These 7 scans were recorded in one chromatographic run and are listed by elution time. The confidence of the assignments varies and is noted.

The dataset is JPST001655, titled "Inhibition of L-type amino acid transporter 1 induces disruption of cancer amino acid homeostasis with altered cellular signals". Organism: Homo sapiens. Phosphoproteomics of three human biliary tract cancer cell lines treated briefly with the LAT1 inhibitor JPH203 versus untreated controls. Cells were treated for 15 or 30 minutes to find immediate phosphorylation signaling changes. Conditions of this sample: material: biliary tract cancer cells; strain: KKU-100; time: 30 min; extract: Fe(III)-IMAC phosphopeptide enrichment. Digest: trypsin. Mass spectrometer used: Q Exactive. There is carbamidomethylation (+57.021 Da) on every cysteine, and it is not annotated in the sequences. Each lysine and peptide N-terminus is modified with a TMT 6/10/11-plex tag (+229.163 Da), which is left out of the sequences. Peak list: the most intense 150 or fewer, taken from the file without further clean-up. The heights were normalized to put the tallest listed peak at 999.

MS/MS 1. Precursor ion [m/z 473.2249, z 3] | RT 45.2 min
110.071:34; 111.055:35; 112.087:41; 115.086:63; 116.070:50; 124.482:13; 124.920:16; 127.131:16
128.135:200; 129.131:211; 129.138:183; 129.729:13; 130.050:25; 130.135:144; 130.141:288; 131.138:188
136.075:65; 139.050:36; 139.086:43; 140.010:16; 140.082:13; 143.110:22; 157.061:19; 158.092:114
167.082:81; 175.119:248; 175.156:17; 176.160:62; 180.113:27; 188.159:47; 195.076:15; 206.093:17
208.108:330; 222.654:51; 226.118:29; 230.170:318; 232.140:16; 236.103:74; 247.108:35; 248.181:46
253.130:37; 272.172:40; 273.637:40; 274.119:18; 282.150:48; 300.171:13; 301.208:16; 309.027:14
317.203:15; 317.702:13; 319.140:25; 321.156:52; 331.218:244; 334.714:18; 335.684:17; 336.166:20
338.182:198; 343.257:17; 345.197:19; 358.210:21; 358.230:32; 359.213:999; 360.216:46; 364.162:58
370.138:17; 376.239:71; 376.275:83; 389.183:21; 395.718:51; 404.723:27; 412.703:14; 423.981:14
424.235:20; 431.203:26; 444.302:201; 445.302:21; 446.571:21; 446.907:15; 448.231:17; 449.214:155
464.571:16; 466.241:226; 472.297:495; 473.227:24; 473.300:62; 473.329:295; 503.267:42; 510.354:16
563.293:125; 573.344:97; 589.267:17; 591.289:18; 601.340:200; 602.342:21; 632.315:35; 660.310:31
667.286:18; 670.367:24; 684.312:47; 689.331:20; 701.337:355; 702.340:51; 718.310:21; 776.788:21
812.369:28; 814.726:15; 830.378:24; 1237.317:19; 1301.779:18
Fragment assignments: y1 (175.119), y2 (338.182), y3 (466.241), y4 (563.293), y4²⁺ (282.150), b1 (359.213), b3 (601.340), y1-NH3 (158.092), y2-NH3 (321.156), y3-H2O (448.231), y3-NH3 (449.214), y4-NH3²⁺ (273.637), y5-H2O (632.315), b4-H3PO4 (670.367), a1 (331.218), a2 (444.302), a3 (573.344), prec³⁺ (473.227), internal-PQ (226.118), internal-PQY (389.183), imm R-NH3 (112.087), imm Y (136.075), intact tag (230.170), reporter ion (127.131), reporter ion (128.135), reporter ion (129.131), reporter ion (129.138), reporter ion (130.135), reporter ion (130.141), reporter ion (131.138), b1 iso1 (360.216), a2 iso1 (445.302), b3 iso1 (602.342)
Sequence: EIES(+79.97)SPQYR (about even, 50%); EIESS(+79.97)PQYR (about even, 45%)

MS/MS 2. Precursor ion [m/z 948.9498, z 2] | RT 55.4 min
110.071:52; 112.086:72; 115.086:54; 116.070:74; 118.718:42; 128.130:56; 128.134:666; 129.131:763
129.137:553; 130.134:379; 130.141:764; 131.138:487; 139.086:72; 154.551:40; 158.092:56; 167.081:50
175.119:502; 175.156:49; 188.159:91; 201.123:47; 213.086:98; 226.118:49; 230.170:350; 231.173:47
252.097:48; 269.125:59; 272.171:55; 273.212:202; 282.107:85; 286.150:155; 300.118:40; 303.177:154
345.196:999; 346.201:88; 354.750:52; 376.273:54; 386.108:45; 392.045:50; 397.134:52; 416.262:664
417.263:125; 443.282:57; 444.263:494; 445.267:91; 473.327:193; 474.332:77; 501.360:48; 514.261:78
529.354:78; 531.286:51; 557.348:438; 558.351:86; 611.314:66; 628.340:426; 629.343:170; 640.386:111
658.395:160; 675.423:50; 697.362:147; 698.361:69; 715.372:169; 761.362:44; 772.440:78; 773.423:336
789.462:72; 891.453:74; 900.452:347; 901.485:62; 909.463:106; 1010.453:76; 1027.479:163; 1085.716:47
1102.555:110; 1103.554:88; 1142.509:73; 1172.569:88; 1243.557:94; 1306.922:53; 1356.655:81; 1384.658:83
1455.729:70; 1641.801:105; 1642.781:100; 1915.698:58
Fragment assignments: nothing assigned
Sequence: none found

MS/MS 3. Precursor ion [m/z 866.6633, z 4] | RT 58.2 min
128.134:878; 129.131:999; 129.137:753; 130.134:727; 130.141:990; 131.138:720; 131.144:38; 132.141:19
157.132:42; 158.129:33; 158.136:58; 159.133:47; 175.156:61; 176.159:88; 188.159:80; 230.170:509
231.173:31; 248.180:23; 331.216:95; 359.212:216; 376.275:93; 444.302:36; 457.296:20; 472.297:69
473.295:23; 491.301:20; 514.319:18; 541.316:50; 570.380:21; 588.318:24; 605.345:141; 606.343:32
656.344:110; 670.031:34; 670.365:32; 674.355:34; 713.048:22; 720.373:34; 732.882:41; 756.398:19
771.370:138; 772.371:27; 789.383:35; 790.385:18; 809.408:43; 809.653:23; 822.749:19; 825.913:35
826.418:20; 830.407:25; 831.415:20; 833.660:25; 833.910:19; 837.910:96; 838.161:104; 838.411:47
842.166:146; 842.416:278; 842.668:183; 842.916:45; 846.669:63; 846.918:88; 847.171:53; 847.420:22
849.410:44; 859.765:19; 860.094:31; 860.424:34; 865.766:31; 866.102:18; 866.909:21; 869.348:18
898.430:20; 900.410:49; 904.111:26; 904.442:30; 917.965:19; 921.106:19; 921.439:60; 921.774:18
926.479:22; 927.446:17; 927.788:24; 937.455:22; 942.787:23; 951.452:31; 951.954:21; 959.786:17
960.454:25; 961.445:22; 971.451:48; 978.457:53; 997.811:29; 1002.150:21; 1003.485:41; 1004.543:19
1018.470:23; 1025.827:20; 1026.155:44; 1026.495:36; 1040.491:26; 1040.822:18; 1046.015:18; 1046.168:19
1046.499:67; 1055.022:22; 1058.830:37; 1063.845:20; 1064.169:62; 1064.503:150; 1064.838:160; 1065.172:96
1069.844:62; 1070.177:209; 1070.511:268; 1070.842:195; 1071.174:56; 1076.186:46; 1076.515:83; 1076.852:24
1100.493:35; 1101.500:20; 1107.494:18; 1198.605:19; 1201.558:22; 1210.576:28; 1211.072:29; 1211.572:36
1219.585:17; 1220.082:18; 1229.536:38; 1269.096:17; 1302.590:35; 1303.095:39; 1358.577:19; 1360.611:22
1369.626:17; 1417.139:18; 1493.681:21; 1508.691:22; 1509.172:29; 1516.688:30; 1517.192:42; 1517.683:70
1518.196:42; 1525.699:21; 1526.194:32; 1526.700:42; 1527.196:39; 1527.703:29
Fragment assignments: nothing assigned
Sequence: none found

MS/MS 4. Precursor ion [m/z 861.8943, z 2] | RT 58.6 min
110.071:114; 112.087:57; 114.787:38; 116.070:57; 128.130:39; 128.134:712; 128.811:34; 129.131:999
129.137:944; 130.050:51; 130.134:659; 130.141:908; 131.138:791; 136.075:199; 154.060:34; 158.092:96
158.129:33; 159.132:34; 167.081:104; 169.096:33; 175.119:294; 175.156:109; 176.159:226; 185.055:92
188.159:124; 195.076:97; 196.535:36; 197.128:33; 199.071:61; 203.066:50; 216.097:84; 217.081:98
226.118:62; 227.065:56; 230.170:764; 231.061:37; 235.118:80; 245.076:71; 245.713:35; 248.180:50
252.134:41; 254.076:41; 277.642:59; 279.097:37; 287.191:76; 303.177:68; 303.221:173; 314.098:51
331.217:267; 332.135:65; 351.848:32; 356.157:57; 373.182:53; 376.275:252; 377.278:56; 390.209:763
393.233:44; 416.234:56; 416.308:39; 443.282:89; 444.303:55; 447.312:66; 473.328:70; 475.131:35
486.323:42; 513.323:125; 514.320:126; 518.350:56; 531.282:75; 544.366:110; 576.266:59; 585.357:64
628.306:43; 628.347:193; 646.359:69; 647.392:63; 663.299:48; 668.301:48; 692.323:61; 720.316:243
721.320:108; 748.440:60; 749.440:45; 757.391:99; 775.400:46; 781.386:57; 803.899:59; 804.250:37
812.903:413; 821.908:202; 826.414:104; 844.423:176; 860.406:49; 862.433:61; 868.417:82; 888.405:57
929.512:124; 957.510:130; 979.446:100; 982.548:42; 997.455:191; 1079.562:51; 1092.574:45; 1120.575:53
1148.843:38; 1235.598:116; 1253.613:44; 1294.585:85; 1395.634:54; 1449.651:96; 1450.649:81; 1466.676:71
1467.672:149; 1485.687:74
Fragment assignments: nothing assigned
Sequence: unassigned

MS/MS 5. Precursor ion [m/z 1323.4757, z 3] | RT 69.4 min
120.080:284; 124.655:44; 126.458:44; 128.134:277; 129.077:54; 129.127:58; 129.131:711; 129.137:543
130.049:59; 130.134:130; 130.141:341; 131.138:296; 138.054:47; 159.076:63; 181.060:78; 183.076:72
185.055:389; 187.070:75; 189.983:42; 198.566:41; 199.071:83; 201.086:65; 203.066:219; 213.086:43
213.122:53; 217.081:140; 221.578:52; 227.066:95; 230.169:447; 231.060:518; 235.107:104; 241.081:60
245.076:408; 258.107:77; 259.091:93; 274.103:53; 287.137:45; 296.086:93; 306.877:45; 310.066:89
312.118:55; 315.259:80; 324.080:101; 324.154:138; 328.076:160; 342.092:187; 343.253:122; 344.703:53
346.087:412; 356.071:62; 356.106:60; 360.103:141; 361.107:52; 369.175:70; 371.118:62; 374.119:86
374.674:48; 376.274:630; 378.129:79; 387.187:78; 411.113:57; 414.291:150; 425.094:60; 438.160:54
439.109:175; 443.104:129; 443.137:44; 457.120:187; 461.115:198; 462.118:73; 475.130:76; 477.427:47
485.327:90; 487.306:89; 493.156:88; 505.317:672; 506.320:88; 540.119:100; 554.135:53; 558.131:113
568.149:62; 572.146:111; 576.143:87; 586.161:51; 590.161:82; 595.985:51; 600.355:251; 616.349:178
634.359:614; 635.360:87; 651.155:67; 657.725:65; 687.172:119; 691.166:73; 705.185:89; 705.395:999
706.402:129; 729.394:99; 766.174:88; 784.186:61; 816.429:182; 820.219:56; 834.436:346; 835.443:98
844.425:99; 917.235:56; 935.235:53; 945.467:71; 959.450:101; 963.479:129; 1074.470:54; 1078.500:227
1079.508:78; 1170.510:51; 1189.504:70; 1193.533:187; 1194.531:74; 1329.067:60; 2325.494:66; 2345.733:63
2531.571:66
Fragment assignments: nothing assigned
Sequence: no peptide assigned

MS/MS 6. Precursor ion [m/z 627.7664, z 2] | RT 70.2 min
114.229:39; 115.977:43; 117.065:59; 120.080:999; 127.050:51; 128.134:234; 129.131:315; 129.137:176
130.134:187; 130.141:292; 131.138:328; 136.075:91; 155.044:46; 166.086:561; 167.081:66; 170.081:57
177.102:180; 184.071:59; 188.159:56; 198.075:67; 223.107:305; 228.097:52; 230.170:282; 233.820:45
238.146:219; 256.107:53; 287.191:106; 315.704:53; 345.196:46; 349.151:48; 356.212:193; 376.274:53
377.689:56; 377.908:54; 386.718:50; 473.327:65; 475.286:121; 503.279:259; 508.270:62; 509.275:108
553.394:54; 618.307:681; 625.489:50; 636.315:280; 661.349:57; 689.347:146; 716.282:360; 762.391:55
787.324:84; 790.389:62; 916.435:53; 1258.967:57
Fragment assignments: nothing assigned
Sequence: unidentified

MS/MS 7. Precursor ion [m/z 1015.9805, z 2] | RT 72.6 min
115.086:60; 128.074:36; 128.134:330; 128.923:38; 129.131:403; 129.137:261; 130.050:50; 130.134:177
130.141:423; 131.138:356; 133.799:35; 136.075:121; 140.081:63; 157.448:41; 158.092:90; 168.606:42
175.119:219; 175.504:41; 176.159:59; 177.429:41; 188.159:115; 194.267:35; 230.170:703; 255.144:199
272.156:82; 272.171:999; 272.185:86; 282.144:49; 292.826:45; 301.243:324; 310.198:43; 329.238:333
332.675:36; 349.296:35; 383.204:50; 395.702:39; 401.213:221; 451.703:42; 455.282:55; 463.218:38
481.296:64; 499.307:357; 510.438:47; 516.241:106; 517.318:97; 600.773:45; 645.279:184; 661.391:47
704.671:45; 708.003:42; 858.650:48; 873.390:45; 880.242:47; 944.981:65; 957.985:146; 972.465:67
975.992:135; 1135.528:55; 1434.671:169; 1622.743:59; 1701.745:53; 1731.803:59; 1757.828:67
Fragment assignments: y1 (175.119), y2 (272.171), y3 (401.213), y4 (516.241), y5 (645.279), y7 (873.390), y8 (972.465), y9 (1135.528), y12 (1434.671), b1 (329.238), y1-NH3 (158.092), y2-NH3 (255.144), y3-H2O (383.204), b3-H3PO4 (499.307), a1 (301.243), internal-PTTY (463.218), imm Y (136.075), intact tag (230.170), reporter ion (128.134), reporter ion (129.131), reporter ion (129.137), reporter ion (130.134), reporter ion (130.141), reporter ion (131.138)
Sequence: VTS(+79.97)PTTYVLDEDEPR (highly likely, 85%)
Modifications: phosphorylation on S3 | Mass error: +0.8 ppm | Residues the ladder does not order: T2-S3, P4-T6, L9-D10